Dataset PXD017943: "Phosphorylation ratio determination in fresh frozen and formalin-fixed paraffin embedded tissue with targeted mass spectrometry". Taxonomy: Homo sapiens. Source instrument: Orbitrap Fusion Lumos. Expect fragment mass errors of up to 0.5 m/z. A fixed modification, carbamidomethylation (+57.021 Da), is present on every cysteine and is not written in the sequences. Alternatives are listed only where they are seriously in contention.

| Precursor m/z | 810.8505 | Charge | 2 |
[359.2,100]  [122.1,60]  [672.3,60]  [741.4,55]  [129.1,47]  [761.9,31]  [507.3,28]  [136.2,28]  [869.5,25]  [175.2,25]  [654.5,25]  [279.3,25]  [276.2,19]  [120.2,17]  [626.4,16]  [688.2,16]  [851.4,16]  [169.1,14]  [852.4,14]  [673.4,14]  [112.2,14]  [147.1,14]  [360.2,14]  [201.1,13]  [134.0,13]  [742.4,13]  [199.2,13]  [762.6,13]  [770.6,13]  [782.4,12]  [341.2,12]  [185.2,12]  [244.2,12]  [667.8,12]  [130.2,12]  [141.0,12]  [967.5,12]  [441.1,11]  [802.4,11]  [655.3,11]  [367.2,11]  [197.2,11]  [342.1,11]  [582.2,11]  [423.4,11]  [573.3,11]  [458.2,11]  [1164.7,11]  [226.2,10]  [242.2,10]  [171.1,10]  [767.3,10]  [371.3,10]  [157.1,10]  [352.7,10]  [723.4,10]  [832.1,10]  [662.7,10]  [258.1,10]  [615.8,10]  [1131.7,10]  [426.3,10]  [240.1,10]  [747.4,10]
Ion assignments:
m/z 175.2: y1 +R
m/z 359.2: y3 +PS
m/z 672.3: y6 +PTD
m/z 967.5: y8 +KS[+79.9663]
m/z 279.3: b2 +YD
m/z 507.3: b4 +LD
m/z 654.5: b5 +F
m/z 782.4: b6 +K
m/z 244.2: y2-H2O
m/z 341.2: y3-H2O
m/z 741.4: y7-H3PO4
m/z 869.5: y8-H3PO4
m/z 1131.7: y10-H3PO4
m/z 851.4: b7-H3PO4
m/z 1164.7: b10-H3PO4
m/z 626.4: a5
m/z 761.9: precursor-H3PO4++
m/z 120.2: immonium F
m/z 360.2: y3 iso1
m/z 655.3: b5 iso1
m/z 673.4: y6 iso1
m/z 742.4: y7-H3PO4 iso1
Possible peptides:
1. YDLDFKS[+79.9663]PTDPSR	confident
Modified residues: phosphorylation on S7
Monoisotopic mass: 1619.6869 Da
Explained intensity: 48%
Protein match: Gamma-enolase (ENO2, P09104)
Location: 257-269
Precursor neutral mass: 1619.686 Da
Residues the ladder does not order: Y1-D2, L3-D4, P8-D10, P11-S12